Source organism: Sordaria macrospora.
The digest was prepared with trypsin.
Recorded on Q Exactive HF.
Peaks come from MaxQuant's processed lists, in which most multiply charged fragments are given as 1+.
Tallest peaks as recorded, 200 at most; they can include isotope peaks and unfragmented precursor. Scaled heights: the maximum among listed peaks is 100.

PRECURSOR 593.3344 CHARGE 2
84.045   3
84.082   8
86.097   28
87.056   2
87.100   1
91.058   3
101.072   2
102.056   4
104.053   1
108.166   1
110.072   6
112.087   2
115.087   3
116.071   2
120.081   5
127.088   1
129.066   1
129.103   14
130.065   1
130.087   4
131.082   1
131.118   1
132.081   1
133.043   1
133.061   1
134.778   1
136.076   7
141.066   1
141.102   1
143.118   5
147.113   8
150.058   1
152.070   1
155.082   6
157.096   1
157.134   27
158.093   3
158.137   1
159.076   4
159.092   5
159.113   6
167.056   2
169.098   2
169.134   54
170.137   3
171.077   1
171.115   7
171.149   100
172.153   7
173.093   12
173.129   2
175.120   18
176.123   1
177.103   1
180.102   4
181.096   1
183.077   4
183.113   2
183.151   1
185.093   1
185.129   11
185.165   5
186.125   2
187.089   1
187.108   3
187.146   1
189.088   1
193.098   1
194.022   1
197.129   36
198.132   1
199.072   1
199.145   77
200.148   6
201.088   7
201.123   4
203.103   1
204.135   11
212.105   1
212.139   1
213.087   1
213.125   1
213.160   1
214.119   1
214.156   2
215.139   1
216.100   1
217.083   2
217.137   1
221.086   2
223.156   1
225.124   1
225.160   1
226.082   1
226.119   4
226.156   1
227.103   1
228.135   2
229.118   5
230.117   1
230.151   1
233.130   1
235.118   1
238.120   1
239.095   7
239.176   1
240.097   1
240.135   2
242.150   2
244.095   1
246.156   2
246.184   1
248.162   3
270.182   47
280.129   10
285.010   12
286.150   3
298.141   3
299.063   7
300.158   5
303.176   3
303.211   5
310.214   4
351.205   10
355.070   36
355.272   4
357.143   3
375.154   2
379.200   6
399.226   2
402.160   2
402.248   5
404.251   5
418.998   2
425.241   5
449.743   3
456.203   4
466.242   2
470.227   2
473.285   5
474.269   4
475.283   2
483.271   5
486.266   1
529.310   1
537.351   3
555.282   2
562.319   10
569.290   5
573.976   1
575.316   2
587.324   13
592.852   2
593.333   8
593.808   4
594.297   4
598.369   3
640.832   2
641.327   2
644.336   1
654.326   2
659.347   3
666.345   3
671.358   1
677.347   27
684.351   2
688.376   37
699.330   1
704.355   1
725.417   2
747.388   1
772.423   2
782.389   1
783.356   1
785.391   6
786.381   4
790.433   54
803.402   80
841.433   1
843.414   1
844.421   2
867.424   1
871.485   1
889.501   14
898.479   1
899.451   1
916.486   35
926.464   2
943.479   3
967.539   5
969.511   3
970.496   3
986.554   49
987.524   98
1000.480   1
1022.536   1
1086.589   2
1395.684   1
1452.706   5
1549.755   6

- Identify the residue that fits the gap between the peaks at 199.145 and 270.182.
  The spacing of 71.037 matches alanine (A), whose residue mass is 71.037.

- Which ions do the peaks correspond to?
  y1: 175.120
y2: 303.176
y3: 402.248
y4: 473.285
y5: 587.324
y6: 688.376
y7: 803.402
y8: 916.486
y9: 987.524
y10: 1086.589
b2: 199.145
b3: 270.182
y1-NH3: 158.093
y2-NH3: 286.150
y7-H2O: 785.391
y7-NH3: 786.381
y8-H2O: 898.479
y8-H2O^2+: 449.743
y9-H2O: 969.511
y9-NH3: 970.496
a2: 171.149
prec^2+: 593.333
int VA-CO: 143.118
int AI-CO: 157.134
int VA: 171.115
int AI: 185.129
int DT-CO: 189.088
int DT-H2O: 199.072
int ID-CO: 201.123
int TN: 216.100
int DT: 217.083
int VQ: 228.135
int ID: 229.118
int AID: 300.158
int VAID: 399.226
int DTNA: 402.160
imm. Q-NH3: 84.045
imm. L/I: 86.097
imm. N: 87.056
imm. Q: 101.072
imm. R-NH3: 112.087
imm. L/I iso1: 87.100
int AI-CO iso1: 158.137
a2 iso1: 172.153
y1 iso1: 176.123
b2 iso1: 200.148

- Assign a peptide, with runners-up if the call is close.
  #1 VVAIDTNAVQR	99%